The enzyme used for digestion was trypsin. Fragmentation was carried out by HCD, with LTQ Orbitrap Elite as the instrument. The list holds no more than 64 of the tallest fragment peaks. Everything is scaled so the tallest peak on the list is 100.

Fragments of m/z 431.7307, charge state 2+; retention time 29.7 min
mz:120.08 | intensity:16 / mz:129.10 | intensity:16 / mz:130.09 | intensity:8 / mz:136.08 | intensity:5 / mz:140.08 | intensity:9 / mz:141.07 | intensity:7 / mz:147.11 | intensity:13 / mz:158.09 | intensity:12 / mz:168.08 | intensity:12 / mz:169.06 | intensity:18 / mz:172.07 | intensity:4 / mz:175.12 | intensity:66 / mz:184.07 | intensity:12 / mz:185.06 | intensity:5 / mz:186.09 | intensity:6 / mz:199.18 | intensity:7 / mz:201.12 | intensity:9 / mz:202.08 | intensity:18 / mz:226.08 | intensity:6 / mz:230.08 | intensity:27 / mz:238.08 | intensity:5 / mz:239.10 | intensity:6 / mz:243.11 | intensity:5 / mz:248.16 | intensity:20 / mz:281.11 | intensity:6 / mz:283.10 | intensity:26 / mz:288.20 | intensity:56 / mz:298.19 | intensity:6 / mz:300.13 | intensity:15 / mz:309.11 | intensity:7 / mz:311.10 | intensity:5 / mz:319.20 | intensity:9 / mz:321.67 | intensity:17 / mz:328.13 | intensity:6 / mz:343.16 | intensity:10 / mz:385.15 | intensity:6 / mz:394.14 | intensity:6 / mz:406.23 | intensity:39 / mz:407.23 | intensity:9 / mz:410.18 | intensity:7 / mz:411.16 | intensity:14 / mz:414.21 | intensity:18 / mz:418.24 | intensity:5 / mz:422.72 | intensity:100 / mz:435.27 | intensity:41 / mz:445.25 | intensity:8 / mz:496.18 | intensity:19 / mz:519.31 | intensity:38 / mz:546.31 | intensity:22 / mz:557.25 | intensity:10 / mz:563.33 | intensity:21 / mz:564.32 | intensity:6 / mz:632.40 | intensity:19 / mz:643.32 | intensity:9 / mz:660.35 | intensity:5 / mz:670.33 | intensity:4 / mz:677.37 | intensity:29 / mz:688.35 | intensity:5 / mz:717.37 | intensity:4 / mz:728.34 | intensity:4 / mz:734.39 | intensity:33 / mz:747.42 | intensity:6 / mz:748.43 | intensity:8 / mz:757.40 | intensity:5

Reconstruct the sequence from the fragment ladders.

Precursor m/z = 431.7307, charge = 2+, neutral mass = 861.447 Da.

Reading from the C-terminal end, the y series starts at water plus a proton (19.018):
y1 175.12: +156.10 = R
y2 288.20: +113.08 = L/I
y3 435.27: +147.07 = F
y4 563.33: +128.06 = Q
y5 677.37: +114.04 = N
y6 734.39: +57.02 = G
MH+ exceeds the last y ion by 128.06, corresponding to Q

b-ion ladder, read starting at the N-terminus, from a single proton (1.007):
b2 186.09: +185.08 = maybe A + N, or G + Q; order not shown
b3 300.13: +114.04 = N

Sequence matched: QGNQFLR (theoretical mass 861.446 Da). The steps do not tell L from I, so the letters chosen there are not shown by the ladders.

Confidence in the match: 99%
Marked peaks:
- immonium F, 120.08
- a2, 158.09
- b2-H2O, 168.08
- b2-NH3, 169.06
- int GN, 172.07
- y1, 175.12
- b2, 186.09
- int NQ, 243.11
- b3-NH3, 283.10
- y2, 288.20
- b3, 300.13
- b4-H2O, 410.18
- b4-NH3, 411.16
- y3-NH3, 418.24
- parent-H2O^2+, 422.72
- y3, 435.27
- y4-NH3, 546.31
- b5-H2O, 557.25
- y4, 563.33
- y5-NH3, 660.35
- b6-H2O, 670.33
- y5, 677.37
- y6-NH3, 717.37
- y6, 734.39